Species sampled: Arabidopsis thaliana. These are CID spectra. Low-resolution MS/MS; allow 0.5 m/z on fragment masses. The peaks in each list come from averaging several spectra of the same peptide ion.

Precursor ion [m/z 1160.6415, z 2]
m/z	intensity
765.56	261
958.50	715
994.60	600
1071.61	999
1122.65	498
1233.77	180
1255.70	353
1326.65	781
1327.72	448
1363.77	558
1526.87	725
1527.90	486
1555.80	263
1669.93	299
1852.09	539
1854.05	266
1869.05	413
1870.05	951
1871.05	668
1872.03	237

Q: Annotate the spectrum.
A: 765.56 (y4+); 994.60 (y6+); 1122.65 (y8+); 1363.77 (y11+); 1526.87 (y12+); 1869.05 (y15+); 1255.70 (b9+); 1326.65 (b10+); 1555.80 (b12+); 1669.93 (b13+); 1870.05 (b15+); 1233.77 (y10-NH3+); 1327.72 (b10+ isotope); 1527.90 (y12+ isotope); 1871.05 (b15+ isotope)

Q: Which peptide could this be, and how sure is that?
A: [+304.2054]-FNVEYIAGGATQNSIK[+304.2054], probability 99%

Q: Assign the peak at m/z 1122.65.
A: Assignment for m/z 1122.65: y8+, i.e. the last 8 residues (GATQNSIK), charge 1+.

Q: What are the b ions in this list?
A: b9, b10, b12, b13 and b15.